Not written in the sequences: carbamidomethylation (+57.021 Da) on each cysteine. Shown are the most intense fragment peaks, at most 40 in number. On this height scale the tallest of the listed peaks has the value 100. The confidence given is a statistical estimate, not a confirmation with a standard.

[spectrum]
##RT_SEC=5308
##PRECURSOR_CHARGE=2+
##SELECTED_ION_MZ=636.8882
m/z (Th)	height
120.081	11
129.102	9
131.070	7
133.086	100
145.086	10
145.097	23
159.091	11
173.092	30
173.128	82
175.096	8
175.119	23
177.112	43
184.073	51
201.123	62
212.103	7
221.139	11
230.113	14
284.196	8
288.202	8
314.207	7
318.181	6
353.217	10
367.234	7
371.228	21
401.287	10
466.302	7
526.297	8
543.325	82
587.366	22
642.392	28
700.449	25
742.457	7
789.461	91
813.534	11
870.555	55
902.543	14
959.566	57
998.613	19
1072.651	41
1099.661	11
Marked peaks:
175.12 → y1+
543.33 → y5+
642.39 → y6+
789.46 → y7+
902.54 → y8+
959.57 → y9+
1072.65 → y10+
201.12 → b2+
314.21 → b3+
371.23 → b4+
526.30 → y5-NH3+
353.22 → b4-H2O+
466.30 → b5-H2O+
173.13 → a2+
284.20 → LGI internal
318.18 → GIF internal
120.08 → imm. F
Possible sequences:
1) TVLGIFVPLTGR: confident, 99%
Calculated monoisotopic mass: 1271.7602 Da; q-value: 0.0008; Protein's organism: Phaffia rhodozyma
Further peaks fit a co-eluting peptide: TATQGLLWLIR (2+), giving b2+ 173.09, y2+ 288.20, y3+ 401.29, y4+ 587.37, y5+ 700.45, y6+ 813.53, y7+ 870.56, y8+ 998.61, y9+ 1099.66

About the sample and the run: Material from Phaffia rhodozyma was analysed. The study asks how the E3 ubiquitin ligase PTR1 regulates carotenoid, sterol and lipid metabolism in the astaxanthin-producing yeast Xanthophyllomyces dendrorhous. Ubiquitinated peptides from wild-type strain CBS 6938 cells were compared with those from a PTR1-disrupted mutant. The digest was prepared with trypsin. The instrument in this experiment was Q Exactive HF-X; ions were fragmented by HCD.